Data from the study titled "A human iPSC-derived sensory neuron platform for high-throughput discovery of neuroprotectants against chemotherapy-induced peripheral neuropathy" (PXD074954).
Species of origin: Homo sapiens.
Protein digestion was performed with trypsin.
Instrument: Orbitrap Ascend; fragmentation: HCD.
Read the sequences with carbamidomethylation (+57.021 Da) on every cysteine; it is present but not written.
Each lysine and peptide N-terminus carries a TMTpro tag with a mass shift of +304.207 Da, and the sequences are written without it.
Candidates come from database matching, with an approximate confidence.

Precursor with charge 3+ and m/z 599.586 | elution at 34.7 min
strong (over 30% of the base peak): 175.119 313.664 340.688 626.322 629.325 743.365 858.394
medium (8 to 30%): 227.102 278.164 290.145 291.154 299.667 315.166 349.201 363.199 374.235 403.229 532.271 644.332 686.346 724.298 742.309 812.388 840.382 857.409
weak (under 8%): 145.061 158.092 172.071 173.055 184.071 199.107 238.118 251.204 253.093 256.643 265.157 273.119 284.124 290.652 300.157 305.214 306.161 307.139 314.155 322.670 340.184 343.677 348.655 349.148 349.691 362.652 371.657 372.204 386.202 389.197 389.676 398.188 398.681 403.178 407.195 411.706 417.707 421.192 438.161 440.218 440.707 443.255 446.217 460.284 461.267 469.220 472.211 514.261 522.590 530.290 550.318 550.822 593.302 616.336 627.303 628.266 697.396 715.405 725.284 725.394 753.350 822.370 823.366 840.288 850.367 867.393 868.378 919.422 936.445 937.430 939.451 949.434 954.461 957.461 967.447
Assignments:
145.061 internal-N[+0.9840]G-CO
158.092 y1-NH3+
173.055 internal-N[+0.9840]G
175.119 y1+
199.107 internal-PE-CO
227.102 internal-PE
273.119 y2-NH3+
284.124 internal-GPE
290.145 y2+
305.214 whole tag
306.161 y5-H2O++
315.166 y5++
340.184 internal-PEL
343.677 y6++
386.202 y3-NH3+
403.229 y3+
421.192 y8-NH3++
472.211 b1+
514.261 y4-H2O+
532.271 y4+
628.266 b3-H3PO4+
629.325 y5+
686.346 y6+
742.309 b4-H3PO4+
743.365 y7+
840.288 b4+
840.382 y8-H2O+
858.394 y8+
939.451 y9-H2O+
957.461 y9+
Interpretation: S[+79.9663]S[+79.9663]SNVN[+0.9840]GGPELDR
Probability: 0.90
Other possibilities: none in contention
Modified residues: phosphorylation on S1, phosphorylation on S2 and deamidation on N6
Cleavages seen: 10 of 12
Measured neutral mass: 1795.736 Da
Stretches of unproven order: S2-N4